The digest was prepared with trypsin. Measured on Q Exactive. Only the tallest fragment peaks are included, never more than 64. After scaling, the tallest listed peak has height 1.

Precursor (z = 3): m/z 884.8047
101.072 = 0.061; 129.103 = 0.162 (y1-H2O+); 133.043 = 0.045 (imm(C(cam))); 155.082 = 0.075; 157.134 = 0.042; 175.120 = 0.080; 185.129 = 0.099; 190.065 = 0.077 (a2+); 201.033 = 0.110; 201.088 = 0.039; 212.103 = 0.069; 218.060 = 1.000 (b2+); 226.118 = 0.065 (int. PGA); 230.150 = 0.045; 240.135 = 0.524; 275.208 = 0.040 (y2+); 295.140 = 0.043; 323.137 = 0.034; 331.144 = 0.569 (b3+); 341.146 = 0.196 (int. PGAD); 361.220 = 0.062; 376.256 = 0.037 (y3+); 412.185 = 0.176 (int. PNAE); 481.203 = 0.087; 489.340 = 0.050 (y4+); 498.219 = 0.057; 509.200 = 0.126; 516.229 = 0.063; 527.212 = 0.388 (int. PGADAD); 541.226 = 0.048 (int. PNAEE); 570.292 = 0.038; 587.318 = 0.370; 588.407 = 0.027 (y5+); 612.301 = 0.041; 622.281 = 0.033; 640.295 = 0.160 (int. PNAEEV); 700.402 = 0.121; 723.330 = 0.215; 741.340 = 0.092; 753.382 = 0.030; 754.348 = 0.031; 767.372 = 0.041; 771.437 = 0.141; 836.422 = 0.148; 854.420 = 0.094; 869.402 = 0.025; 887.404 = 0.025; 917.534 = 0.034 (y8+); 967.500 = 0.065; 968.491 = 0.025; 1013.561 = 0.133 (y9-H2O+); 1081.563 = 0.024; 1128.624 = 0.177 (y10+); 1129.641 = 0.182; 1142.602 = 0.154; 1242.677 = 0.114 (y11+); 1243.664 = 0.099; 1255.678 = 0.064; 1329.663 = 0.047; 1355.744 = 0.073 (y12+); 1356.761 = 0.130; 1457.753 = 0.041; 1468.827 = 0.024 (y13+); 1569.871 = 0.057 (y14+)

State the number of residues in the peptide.
It contains 25 residues.

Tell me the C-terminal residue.
Lysine, K.

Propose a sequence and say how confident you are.
GC[Carbamidomethyl]LLPGADADITIINPNAEEVLTKK
Chance of being right: 0.99
Alternatives: -

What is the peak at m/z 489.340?
The m/z 489.340 peak is y4+, meaning the last 4 residues (LTKK), charge 1+.

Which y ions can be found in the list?
y2, y3, y4, y5, y8, y10, y11, y12, y13 and y14.

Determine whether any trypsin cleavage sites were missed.
Missed sites: 1, after K24.

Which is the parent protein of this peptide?
Dihydropyrimidinase (HMPREF9195_02030, A0AA87TE55, Treponema medium), residues 391 to 415.